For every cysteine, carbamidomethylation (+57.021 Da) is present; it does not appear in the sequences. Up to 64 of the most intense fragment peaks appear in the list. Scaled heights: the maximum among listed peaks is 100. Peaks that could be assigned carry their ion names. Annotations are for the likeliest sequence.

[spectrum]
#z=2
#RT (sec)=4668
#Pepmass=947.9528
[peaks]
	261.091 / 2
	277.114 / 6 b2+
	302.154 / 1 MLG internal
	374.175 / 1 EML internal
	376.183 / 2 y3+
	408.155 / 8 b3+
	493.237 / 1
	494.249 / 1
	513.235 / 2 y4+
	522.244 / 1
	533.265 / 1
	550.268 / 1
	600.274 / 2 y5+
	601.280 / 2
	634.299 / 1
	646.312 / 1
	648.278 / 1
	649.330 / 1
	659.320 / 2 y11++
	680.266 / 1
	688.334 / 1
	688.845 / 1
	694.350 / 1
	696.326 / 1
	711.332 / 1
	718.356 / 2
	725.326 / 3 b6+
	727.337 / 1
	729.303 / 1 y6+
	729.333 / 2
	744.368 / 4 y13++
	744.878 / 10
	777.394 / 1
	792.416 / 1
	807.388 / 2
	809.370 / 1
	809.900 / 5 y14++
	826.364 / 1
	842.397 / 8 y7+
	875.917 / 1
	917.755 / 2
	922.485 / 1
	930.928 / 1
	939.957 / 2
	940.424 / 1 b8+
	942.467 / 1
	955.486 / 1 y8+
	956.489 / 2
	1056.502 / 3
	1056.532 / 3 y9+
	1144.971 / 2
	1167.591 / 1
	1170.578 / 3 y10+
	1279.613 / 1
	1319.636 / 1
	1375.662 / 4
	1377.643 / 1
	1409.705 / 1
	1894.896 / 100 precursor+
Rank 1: FEMLGFNTLLESHNDK
How sure: 0.99
Molecular formula: C84H127N21O27S | Calculated monoisotopic mass: 1893.8931 Da | Precursor error: -1.1 ppm | Matched intensity: 70% | Measured neutral mass: 1893.891 Da | Stretches of unproven order: F1-E2, L4-G5, N14-K16

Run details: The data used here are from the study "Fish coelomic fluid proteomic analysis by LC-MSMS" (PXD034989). Digestion was done with trypsin. The measurements were made on timsTOF Pro.